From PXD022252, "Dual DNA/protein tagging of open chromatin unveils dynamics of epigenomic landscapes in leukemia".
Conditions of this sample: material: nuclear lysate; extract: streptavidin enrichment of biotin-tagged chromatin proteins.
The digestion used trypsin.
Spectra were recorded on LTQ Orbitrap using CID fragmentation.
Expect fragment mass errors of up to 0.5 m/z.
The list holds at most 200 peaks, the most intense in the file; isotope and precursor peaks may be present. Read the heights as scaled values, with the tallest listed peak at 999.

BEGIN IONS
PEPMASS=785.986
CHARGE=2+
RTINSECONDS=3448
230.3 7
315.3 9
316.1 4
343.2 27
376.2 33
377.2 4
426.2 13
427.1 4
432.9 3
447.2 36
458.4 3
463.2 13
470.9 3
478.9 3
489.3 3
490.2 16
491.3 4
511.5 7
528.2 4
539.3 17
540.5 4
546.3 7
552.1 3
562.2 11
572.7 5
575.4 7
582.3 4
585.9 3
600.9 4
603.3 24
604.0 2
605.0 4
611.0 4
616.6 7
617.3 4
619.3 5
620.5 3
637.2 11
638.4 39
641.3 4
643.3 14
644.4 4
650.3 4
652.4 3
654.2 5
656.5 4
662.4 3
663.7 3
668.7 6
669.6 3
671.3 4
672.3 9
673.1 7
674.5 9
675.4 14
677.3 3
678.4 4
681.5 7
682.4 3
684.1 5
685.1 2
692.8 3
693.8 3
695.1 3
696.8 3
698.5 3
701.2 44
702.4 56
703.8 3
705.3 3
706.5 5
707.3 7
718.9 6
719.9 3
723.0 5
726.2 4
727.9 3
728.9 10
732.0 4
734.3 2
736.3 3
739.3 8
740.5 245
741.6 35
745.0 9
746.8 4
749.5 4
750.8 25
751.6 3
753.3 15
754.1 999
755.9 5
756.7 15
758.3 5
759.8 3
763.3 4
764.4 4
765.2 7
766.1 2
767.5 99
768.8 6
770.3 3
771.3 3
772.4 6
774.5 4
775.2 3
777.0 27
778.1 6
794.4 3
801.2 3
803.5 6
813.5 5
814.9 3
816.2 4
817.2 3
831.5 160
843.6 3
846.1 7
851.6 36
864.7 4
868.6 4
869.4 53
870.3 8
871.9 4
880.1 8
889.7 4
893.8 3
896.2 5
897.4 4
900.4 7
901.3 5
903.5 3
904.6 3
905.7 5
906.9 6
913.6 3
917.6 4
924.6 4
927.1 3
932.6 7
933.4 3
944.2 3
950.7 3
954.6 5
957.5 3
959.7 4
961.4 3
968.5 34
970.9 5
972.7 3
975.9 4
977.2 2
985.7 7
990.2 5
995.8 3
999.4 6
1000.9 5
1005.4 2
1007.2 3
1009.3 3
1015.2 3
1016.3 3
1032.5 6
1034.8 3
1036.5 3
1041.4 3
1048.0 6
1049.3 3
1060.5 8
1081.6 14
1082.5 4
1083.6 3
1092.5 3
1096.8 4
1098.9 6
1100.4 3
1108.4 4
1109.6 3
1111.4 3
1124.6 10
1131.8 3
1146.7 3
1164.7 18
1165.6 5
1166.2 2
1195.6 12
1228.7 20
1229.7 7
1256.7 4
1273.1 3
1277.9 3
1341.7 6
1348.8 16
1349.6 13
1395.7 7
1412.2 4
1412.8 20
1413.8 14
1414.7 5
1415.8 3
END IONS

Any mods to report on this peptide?
Yes, it bears a TMT 6/10/11-plex tag on the N-terminus, oxidation on M2 and a TMT 6/10/11-plex tag on K10.

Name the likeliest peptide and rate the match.
- (+229.16)-IM(+15.99)LVEPPVAK(+229.16): high, 99%

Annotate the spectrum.
376.2 y1, 447.2 y2, 740.5 y5, 869.4 y6, 968.5 y7, 1228.7 y9, 343.2 b1, 603.3 b3, 702.4 b4, 831.5 b5, 851.6 y6-H2O, 777.0 p-H2O++, 377.2 y1 iso1, 741.6 y5 iso1, 870.3 y6 iso1, 1229.7 y9 iso1

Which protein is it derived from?
Protein SON (SON, P18583), residues 289 to 298.

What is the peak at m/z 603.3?
Assignment for m/z 603.3: b3, i.e. the first 3 residues (IML), charge 1+.

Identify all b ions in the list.
b1, b3, b4 and b5.

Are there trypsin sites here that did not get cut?
It has none.